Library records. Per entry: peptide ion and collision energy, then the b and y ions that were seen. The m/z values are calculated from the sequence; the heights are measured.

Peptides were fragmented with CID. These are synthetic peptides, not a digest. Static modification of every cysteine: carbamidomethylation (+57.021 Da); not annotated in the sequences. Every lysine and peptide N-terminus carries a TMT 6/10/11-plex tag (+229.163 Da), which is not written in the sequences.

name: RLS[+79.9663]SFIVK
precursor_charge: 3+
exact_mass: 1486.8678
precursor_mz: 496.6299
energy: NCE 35
mass  rel_int  Ion
193.639  1.0  b1(2+)
294.718  1.0  y3(2+)
333.681  6.0  b3(2+)
368.252  3.0  y4(2+)
376.276  38.0  y1
377.197  11.0  b4(2+)
386.271  3.0  b1
411.768  1.0  y5(2+)
450.731  55.0  b5(2+)
475.344  100.0  y2
507.273  53.0  b6(2+)
556.807  28.0  b7(2+)
588.428  49.0  y3
666.354  9.0  b3
735.497  10.0  y4
822.529  10.0  y5
//

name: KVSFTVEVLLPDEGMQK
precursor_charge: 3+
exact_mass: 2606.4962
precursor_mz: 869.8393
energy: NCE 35
mass  rel_int  Ion
376.276  5.0  y1
504.334  3.0  y2
517.263  12.0  y7(2+)
560.860  2.0  b6(2+)
573.805  5.0  y8(2+)
625.381  9.0  b7(2+)
630.347  1.0  y9(2+)
635.375  2.0  y3
674.916  34.0  b8(2+)
692.396  5.0  y4
731.458  94.0  b9(2+)
788.000  100.0  b10(2+)
821.439  5.0  y5
836.526  4.0  b11(2+)
844.461  1.0  y13(2+)
894.040  3.0  b12(2+)
936.466  2.0  y6
958.561  4.0  b13(2+)
987.072  1.0  b14(2+)
1033.519  76.0  y7
1052.592  4.0  b15(2+)
1116.621  4.0  b16(2+)
1146.603  9.0  y8
1249.756  1.0  b7
1259.687  4.0  y9
1348.824  2.0  b8
1358.755  1.0  y10
1461.908  2.0  b9
1574.992  5.0  b10
//

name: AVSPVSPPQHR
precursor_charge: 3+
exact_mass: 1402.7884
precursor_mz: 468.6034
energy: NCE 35
mass  rel_int  Ion
156.593  2.0  y2(2+)
175.119  4.0  y1
269.148  7.0  y4(2+)
301.207  5.0  b1
312.178  3.0  y2
317.675  100.0  y5(2+)
361.191  54.0  y6(2+)
400.276  5.0  b2
440.236  4.0  y3
459.251  10.0  y8(2+)
487.308  26.0  b3
537.289  31.0  y4
615.346  5.0  b10(2+)
634.342  47.0  y5
683.429  42.0  b5
721.374  42.0  y6
770.461  36.0  b6
820.442  2.0  y7
//

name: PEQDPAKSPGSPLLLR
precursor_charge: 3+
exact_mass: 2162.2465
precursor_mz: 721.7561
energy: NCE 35
mass  rel_int  Ion
456.266  4.0  b2
584.324  3.0  b3
611.424  2.0  y5
612.853  6.0  b7(2+)
648.914  5.0  y10(2+)
656.369  6.0  b8(2+)
684.432  2.0  y11(2+)
698.456  7.0  y6
699.351  96.0  b4
704.895  5.0  b9(2+)
732.959  100.0  y12(2+)
733.406  85.0  b10(2+)
755.477  1.0  y7
776.922  3.0  b11(2+)
790.472  2.0  y13(2+)
852.530  9.0  y8
854.501  3.0  y14(2+)
867.441  1.0  b6
881.991  6.0  b13(2+)
938.533  7.0  b14(2+)
939.562  8.0  y9
995.075  10.0  b15(2+)
//

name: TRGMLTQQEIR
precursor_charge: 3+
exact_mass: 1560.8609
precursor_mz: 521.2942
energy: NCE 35
mass  rel_int  Ion
175.119  13.3  y1
288.203  100.0  y2
417.246  3.3  y3
445.260  6.7  b6(2+)
509.771  13.3  y8(2+)
545.304  10.0  y4
573.319  30.0  b8(2+)
616.332  10.0  y10(2+)
673.363  10.0  y5
694.382  13.3  b10(2+)
774.410  10.0  y6
//

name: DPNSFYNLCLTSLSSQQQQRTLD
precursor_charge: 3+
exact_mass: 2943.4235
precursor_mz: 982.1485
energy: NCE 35
mass  rel_int  Ion
504.278  10.0  y4
632.336  10.0  y5
760.395  10.0  y6
790.393  10.0  b5
888.453  100.0  y7
953.457  40.0  b6
1103.544  20.0  y9
1180.584  40.0  b8
1190.576  20.0  y10
1299.134  100.0  b20(2+)
1340.614  30.0  b9
1349.658  30.0  b21(2+)
1453.698  10.0  b10
1554.746  10.0  b11
//